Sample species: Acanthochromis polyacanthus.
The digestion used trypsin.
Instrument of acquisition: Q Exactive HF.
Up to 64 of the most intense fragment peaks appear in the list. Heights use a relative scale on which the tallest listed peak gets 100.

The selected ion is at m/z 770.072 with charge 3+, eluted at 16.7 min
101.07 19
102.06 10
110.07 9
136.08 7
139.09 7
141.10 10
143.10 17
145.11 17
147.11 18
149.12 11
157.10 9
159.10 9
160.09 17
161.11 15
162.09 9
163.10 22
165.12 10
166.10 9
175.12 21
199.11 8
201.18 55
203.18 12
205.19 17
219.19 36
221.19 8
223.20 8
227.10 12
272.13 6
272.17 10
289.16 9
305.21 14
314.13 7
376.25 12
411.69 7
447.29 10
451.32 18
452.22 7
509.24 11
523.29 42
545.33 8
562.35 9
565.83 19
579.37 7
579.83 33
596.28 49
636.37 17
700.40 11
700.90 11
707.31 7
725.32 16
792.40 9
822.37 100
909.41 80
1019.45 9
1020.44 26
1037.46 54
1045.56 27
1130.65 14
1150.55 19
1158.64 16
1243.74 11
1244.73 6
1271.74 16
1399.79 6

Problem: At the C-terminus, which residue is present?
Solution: Arginine, R.

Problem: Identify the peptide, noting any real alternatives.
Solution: [+304.2054]-TRPQSGNLLQSPESGYGGR, 99%

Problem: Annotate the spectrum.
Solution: 101.07 (imm. Q) | 102.06 (imm. E) | 136.08 (imm. Y) | 175.12 (y1) | 199.11 (internal PE-CO) | 227.10 (internal PE) | 272.13 (y3-NH3) | 289.16 (y3) | 314.13 (internal SPE) | 411.69 (y8^2) | 452.22 (y4) | 509.24 (y5) | 523.29 (b7^2) | 545.33 (b2-NH3) | 562.35 (b2) | 579.83 (b8^2) | 596.28 (y6) | 636.37 (b9^2) | 700.40 (b10^2) | 700.90 (b10^2 isotope) | 707.31 (y7-H2O) | 725.32 (y7) | 822.37 (y8) | 909.41 (y9) | 1019.45 (y10-H2O) | 1020.44 (y10-NH3) | 1037.46 (y10) | 1045.56 (b7) | 1130.65 (a8) | 1150.55 (y11) | 1158.64 (b8) | 1243.74 (a9) | 1271.74 (b9) | 1399.79 (b10)

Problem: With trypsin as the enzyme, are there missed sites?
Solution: There are none.